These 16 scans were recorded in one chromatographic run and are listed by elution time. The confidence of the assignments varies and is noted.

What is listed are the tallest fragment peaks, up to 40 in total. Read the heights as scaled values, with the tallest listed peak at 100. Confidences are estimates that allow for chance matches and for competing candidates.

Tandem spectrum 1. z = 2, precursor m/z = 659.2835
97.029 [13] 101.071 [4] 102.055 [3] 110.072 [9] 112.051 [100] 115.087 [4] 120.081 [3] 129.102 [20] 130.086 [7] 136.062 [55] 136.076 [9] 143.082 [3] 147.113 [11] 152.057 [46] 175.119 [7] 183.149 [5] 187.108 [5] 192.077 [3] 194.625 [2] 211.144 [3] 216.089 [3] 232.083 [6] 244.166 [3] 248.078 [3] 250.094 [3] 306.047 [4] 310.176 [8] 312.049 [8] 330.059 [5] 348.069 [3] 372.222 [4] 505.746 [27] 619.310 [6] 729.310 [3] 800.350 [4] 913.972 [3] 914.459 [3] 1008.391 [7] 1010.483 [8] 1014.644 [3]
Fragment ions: no ion series assigned
Rank 1: none found

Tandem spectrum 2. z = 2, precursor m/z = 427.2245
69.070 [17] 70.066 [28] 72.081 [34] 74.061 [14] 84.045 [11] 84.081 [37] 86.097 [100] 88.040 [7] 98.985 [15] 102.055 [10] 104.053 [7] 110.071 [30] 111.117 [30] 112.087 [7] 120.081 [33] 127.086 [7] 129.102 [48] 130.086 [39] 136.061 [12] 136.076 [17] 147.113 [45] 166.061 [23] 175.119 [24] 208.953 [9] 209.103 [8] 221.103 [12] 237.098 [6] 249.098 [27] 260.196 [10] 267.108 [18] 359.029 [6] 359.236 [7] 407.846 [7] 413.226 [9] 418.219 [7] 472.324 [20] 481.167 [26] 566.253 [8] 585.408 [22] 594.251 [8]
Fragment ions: 147.113 (y1); 260.196 (y2); 166.061 (b1); 237.098 (b2); 481.167 (b4); 594.251 (b5); 129.102 (y1-H2O); 130.086 (y1-NH3); 209.103 (a2); 566.253 (a5); 418.219 (prec-H2O++); 84.045 (Imm-E-H2O); 84.081 (Imm-K-NH3); 86.097 (Imm-L/I); 88.040 (Imm-D); 102.055 (Imm-E); 110.071 (Imm-H)
Rank 1: [Formyl]-HAEDIIK
Confidence in the match: fairly confident
Formula: C37H60N10O13 | Monoisotopic mass: 852.4341 Da | Precursor error: +0.4 ppm | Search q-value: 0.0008 | Protein match: ATP-dependent Clp protease proteolytic subunit (clpP, B8GX16) | Position in protein: 147-153

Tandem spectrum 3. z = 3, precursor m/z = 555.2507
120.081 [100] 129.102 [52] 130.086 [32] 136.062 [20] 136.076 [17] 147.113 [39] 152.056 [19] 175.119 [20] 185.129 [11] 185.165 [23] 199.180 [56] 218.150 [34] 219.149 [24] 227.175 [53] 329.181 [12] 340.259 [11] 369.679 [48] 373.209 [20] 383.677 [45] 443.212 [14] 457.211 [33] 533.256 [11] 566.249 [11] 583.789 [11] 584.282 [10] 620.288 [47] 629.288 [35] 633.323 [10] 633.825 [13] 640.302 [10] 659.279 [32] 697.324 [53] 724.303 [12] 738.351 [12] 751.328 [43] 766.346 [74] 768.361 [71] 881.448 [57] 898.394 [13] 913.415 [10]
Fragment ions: 147.113 (y1); 218.150 (y2); 533.256 (y5); 620.288 (y6); 751.328 (y7); 898.394 (y8); 629.288 (b5); 766.346 (b6); 383.677 (b6++); 913.415 (b7); 457.211 (b7++); 566.249 (b9++); 659.279 (b11++); 129.102 (y1-H2O); 130.086 (y1-NH3); 329.181 (y3-H2O); 738.351 (a6); 120.081 (Imm-F)
Rank 1: [Formyl]-TLDRDHFMSADEAK
Confidence in the match: fairly confident
Formula: C69H106N20O26S | Monoisotopic mass: 1662.7308 Da | Precursor error: -0.3 ppm | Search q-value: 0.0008 | Protein match: ATP-dependent Clp protease proteolytic subunit (clpP, B8GX16) | Position in protein: 176-189

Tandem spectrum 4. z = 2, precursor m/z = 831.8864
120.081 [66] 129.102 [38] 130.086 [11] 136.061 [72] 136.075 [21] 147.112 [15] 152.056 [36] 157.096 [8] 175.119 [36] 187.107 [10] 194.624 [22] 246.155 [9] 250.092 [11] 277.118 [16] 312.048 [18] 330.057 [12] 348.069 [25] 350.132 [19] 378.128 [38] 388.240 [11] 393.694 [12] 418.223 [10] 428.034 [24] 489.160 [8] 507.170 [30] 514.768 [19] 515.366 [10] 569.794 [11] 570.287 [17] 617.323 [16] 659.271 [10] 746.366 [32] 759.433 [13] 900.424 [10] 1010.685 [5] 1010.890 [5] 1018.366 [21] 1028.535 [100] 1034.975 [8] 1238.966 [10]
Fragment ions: 147.112 (y1); 515.366 (y4); 759.433 (y6); 1028.535 (y9); 514.768 (y9++); 378.128 (b3); 507.170 (b4); 129.102 (y1-H2O); 130.086 (y1-NH3); 569.794 (y10-H2O++); 570.287 (y10-NH3++); 489.160 (b4-H2O); 350.132 (a3); 277.118 (int(FE)); 120.081 (Imm-F)
Rank 1: [Formyl]-SDFEQPGDEDVLRK
Confidence in the match: doubtful

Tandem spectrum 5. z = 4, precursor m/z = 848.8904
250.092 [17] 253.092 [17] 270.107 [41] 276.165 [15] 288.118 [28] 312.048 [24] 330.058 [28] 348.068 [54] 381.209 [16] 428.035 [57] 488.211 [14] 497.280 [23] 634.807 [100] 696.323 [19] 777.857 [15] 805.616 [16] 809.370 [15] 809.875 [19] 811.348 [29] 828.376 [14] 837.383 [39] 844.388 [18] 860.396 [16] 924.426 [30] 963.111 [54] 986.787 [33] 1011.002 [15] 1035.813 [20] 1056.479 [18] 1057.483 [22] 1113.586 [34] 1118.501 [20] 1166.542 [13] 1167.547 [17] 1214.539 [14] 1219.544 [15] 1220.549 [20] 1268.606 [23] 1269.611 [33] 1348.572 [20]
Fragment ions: 381.209 (y3); 696.323 (y6); 811.348 (y7); 924.426 (y8); 1118.501 (y10); 837.383 (y15++); 963.111 (y27+++); 986.787 (y28+++); 1035.813 (y29+++); 809.370 (y30++++); 288.118 (b3); 860.396 (b17++); 1166.542 (b23++); 828.376 (y15-H2O++); 270.107 (b3-H2O); 488.211 (b5-H2O); 844.388 (prec-H2O++++)
Rank 1: GTEFAGGDDHRGYALTAPLTEDGHIDEGEYAK
Confidence in the match: fairly confident
Formula: C146H214N40O54 | Monoisotopic mass: 3391.5229 Da | Precursor error: +2.8 ppm | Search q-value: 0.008 | Protein match: Uncharacterized protein (CCNA_01520, A0A0H3C9L7) | Position in protein: 15-46

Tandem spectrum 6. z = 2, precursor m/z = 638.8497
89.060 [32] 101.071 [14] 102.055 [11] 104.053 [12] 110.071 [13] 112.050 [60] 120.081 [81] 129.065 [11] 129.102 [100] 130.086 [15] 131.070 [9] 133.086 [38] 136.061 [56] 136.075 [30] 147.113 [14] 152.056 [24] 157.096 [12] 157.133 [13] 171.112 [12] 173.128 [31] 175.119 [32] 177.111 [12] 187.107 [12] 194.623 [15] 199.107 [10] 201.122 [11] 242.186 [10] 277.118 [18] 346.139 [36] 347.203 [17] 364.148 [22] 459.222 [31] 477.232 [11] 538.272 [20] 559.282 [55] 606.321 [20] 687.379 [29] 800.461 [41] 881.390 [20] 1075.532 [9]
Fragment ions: 175.119 (y1); 347.203 (y3); 559.282 (y5); 687.379 (y6); 800.461 (y7); 277.118 (b2); 364.148 (b3); 477.232 (b4); 346.139 (b3-H2O); 459.222 (b4-H2O); 102.055 (a1); 120.081 (Imm-F)
Rank 1: [Formyl]-TFSIIKPDATR
Confidence in the match: fairly confident
Formula: C57H93N15O18 | Monoisotopic mass: 1275.6823 Da | Precursor error: +2.0 ppm | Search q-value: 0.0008 | Protein match: Nucleoside diphosphate kinase (ndk, B8GW43) | Position in protein: 5-15

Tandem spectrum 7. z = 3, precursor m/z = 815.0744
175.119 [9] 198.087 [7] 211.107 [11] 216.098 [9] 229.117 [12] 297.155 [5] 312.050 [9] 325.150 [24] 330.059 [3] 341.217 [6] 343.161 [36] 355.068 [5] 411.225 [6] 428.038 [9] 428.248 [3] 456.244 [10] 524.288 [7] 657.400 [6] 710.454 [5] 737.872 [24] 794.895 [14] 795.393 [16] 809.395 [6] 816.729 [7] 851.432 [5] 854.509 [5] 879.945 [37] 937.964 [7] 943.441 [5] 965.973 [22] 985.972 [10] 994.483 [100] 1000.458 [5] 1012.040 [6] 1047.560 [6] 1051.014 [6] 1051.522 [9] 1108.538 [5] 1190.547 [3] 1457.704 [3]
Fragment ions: 175.119 (y1); 1047.560 (y9); 524.288 (y9++); 737.872 (y13++); 794.895 (y14++); 851.432 (y15++); 879.945 (y16++); 965.973 (y18++); 994.483 (y19++); 1051.014 (y20++); 229.117 (b2); 343.161 (b3); 456.244 (b4); 1457.704 (y13-NH3); 985.972 (y19-NH3++); 211.107 (b2-H2O); 325.150 (b3-H2O); 428.248 (a4); 809.395 (prec-NH3+++); 198.087 (int(TN-H2O)); 216.098 (int(TN)); 795.393 (y14++ iso1); 1051.522 (y20++ iso1)
Rank 1: [Formyl]-VTNIGGDGLNPNTDFSQGSRLPR
Confidence in the match: tentative

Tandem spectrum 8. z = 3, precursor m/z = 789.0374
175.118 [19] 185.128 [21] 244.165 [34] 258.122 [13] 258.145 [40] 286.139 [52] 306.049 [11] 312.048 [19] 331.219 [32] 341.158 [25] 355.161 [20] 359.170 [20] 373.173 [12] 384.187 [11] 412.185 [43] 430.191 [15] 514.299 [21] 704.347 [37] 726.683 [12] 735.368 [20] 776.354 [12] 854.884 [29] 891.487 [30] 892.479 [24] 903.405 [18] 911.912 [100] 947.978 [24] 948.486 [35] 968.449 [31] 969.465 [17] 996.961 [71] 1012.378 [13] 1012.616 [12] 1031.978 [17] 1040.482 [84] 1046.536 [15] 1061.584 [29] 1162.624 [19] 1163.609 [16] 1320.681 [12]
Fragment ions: 175.118 (y1); 331.219 (y2); 704.347 (y11++); 854.884 (y14++); 911.912 (y15++); 968.449 (y16++); 996.961 (y17++); 1040.482 (y18++); 286.139 (b3); 373.173 (b4); 430.191 (b5); 903.405 (y15-NH3++); 1031.978 (y18-NH3++); 355.161 (b4-H2O); 412.185 (b5-H2O); 258.145 (a3)
Rank 1: [Formyl]-SGLSGLNEGDQVAYELEEDRR
Confidence in the match: tentative

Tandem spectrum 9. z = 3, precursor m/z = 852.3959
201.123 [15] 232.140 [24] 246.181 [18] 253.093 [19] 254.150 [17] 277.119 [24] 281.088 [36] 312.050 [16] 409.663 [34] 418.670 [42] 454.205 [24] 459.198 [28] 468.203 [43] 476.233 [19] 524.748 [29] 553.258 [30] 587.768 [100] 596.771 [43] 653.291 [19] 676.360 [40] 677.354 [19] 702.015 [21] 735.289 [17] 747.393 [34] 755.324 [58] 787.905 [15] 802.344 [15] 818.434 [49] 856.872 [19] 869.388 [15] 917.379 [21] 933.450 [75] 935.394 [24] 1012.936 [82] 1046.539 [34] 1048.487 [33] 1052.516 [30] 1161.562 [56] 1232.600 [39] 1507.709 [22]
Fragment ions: 246.181 (y2); 476.233 (y4); 676.360 (y6); 747.393 (y7); 818.434 (y8); 933.450 (y9); 1046.539 (y10); 1161.562 (y11); 1232.600 (y12); 1507.709 (y15); 281.088 (b2); 735.289 (b6); 418.670 (b7++); 935.394 (b8); 468.203 (b8++); 1048.487 (b9); 524.748 (b9++); 553.258 (b10++); 596.771 (b11++); 755.324 (b14++); 869.388 (b16++); 409.663 (b7-H2O++); 917.379 (b8-H2O); 459.198 (b8-H2O++); 587.768 (b11-H2O++); 653.291 (b12-H2O++); 253.093 (a2); 201.123 (int(TV))
Rank 1: [Formyl]-DHPYGHTVIGSMADLDAASLDDVK
Confidence in the match: leaning

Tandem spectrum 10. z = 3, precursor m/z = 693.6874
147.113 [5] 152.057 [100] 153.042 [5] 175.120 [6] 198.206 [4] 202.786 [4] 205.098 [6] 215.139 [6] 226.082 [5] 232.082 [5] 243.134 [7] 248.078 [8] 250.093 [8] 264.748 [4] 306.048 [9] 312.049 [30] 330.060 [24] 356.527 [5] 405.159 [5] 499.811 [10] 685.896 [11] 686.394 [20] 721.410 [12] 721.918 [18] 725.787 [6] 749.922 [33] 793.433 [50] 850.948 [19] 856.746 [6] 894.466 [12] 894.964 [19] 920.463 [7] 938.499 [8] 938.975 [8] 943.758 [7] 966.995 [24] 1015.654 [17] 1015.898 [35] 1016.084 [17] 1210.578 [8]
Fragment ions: 175.120 (y1); 499.811 (y9++); 685.896 (y13++); 721.410 (y14++); 749.922 (y15++); 793.433 (y16++); 850.948 (y17++); 894.466 (y18++); 205.098 (b2); 721.918 (y14++ iso1); 894.964 (y18++ iso1)
Rank 1: FGSSDSGASLGDILGAALRER
Confidence in the match: fairly confident
Formula: C87H143N27O32 | Monoisotopic mass: 2078.0392 Da | Precursor error: +0.5 ppm | Protein match: 30S ribosomal protein S1 (CCNA_03702, A0A0H3CCW5) | Position in protein: 545-565

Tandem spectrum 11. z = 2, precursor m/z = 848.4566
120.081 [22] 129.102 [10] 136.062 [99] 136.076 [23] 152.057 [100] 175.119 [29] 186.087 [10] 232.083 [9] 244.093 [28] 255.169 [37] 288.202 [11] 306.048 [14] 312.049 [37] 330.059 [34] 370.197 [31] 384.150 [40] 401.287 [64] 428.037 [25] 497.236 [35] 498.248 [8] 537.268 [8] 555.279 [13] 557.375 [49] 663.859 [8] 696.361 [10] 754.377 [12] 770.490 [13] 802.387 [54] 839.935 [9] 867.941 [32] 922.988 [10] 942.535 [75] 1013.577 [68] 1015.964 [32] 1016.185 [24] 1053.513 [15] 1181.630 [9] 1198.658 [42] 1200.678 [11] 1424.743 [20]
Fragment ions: 175.119 (y1); 288.202 (y2); 401.287 (y3); 557.375 (y5); 770.490 (y7); 942.535 (y9); 1013.577 (y10); 1198.658 (y12); 663.859 (y13++); 255.169 (b2); 370.197 (b3); 498.248 (b4); 555.279 (b5); 754.377 (b7); 1181.630 (y12-NH3); 537.268 (b5-H2O); 839.935 (prec-NH3++); 186.087 (int(QG)); 244.093 (int(DQ))
Rank 1: [Formyl]-LLDQGQAGDNVGVLLR
Confidence in the match: leaning

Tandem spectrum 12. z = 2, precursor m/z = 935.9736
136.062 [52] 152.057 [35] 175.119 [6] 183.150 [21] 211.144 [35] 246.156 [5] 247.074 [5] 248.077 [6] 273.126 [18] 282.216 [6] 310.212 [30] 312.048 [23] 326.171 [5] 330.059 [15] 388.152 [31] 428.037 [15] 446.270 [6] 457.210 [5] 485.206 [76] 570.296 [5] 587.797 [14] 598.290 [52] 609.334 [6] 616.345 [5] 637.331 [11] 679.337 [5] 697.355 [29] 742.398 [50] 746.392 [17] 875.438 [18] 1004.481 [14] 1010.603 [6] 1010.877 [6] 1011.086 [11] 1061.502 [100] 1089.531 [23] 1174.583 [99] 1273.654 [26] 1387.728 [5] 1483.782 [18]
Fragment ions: 175.119 (y1); 246.156 (y2); 446.270 (y4); 609.334 (y5); 746.392 (y6); 875.438 (y7); 1004.481 (y8); 1061.502 (y9); 1174.583 (y10); 587.797 (y10++); 1273.654 (y11); 637.331 (y11++); 1483.782 (y13); 742.398 (y13++); 273.126 (b2); 388.152 (b3); 485.206 (b4); 598.290 (b5); 697.355 (b6); 457.210 (a4); 570.296 (a5); 183.150 (int(PL-CO)); 211.144 (int(PL)); 247.074 (int(MD)); 310.212 (int(PLV)); 326.171 (int(DPL))
Rank 1: [Formyl]-IMDPLVIGEEHYTVAR
Confidence in the match: fairly confident
Formula: C83H131N21O26S | Monoisotopic mass: 1869.9295 Da | Precursor error: +1.7 ppm | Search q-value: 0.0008 | Protein match: ATP synthase subunit beta (atpD, Q9A2V9) | Position in protein: 419-434

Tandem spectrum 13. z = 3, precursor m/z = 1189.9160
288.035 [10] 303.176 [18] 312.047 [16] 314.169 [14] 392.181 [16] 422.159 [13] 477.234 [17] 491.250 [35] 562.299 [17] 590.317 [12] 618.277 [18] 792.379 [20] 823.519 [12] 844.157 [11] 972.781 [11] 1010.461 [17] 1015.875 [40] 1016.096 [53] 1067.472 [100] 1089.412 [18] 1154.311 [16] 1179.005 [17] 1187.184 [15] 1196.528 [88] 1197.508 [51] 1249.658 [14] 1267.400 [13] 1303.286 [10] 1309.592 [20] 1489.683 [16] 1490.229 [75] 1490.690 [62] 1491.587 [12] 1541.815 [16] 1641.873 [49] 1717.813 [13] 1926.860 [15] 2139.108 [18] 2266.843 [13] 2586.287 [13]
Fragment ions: 303.176 (y3); 562.299 (y6); 792.379 (y8); 1010.461 (y9); 1067.472 (y10); 1196.528 (y11); 1309.592 (y12); 1926.860 (y17); 1489.683 (y28++); 314.169 (b3); 477.234 (b4); 590.317 (b5); 1641.873 (b16); 392.181 (int(DYL)); 491.250 (int(VDYL)); 618.277 (int(PVYEE))
Rank 1: VVDYLPAGLRDQAAATPVYEEIEGW[Dioxidation]TESTAGAR
Confidence in the match: tentative

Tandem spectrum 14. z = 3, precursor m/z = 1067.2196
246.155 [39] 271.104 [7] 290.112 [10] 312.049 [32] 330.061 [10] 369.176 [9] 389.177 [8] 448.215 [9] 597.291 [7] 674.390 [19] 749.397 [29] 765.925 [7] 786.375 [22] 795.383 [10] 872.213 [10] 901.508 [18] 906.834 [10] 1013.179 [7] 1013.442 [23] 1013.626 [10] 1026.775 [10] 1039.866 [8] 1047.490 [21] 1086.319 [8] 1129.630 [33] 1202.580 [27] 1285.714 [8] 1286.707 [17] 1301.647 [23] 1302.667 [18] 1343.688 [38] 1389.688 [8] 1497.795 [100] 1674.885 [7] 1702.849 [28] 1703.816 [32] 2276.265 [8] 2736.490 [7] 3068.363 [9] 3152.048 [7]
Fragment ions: 246.155 (y2); 448.215 (y4); 674.390 (y6); 901.508 (y8); 1129.630 (y10); 1285.714 (y12); 1497.795 (y14); 749.397 (y14++); 290.112 (b2); 389.177 (b3); 1202.580 (b10); 1301.647 (b11); 795.383 (b14++); 1702.849 (b15); 786.375 (b14-H2O++); 369.176 (int(PDGV)); 597.291 (int(PDGVLD))
Rank 1: AW[Dioxidation]VLLNRDSDVSNSLPDGVLDNILISDAR
Confidence in the match: tentative

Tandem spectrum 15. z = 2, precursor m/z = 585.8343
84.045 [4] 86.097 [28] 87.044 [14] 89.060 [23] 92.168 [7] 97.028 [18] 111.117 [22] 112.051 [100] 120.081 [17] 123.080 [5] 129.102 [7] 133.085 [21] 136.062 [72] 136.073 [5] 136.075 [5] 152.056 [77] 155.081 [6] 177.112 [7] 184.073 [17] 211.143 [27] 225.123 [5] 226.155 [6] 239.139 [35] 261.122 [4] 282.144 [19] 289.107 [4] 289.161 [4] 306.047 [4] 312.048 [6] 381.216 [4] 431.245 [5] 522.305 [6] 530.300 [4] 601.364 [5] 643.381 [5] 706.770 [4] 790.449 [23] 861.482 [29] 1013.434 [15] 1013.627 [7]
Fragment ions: 289.161 (y3); 530.300 (y5); 643.381 (y6); 790.449 (y7); 522.305 (y10++); 225.123 (b2); 282.144 (b3); 381.216 (b4); 84.045 (Imm-Q-NH3); 86.097 (Imm-L/I); 120.081 (Imm-F)
Rank 1: [Formyl]-VPGVFIQLGGR
Confidence in the match: leaning

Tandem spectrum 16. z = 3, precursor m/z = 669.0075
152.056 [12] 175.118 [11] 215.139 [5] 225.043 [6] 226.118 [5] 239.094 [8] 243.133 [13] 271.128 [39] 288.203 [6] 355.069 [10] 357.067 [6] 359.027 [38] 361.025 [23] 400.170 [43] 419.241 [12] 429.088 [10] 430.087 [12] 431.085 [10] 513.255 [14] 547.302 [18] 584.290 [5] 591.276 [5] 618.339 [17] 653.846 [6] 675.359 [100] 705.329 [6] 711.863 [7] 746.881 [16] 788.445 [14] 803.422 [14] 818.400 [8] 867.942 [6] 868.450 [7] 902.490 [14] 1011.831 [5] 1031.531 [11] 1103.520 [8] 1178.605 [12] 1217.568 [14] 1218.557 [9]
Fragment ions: 175.118 (y1); 288.203 (y2); 419.241 (y3); 547.302 (y4); 618.339 (y5); 675.359 (y6); 788.445 (y7); 902.490 (y8); 1031.531 (y9); 1178.605 (y10); 653.846 (y11++); 746.881 (y13++); 803.422 (y14++); 867.942 (y15++); 271.128 (b2); 400.170 (b3); 513.255 (b4); 584.290 (b5); 1103.520 (b9); 1217.568 (b10); 243.133 (a2); 868.450 (y15++ iso1)
Rank 1: [Formyl]-EIELADKFENLGAQMIR
Confidence in the match: fairly confident
Formula: C87H141N23O29S | Monoisotopic mass: 2003.9986 Da | Precursor error: +1.0 ppm | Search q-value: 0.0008 | Protein match: Chaperonin GroEL (groEL, B8H163) | Position in protein: 59-75

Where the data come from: The sample is from Caulobacter vibrioides NA1000. Cells lysed by pressure disruption, TCA/acetone protein precipitation, Lys-C/trypsin digestion, SCX fractionation, Fe-IMAC phosphopeptide enrichment; nano-LC C18 reversed phase, Q Exactive data-dependent MS/MS, positive mode. Sample conditions: strain: NA1000; material: cells; genotype: wild type; time: exponential phase; medium: PYE; extract: SCX fraction, IMAC phosphopeptide enrichment. Digestion of the proteins employed trypsin. MS2 spectra: HCD, acquired on Q Exactive.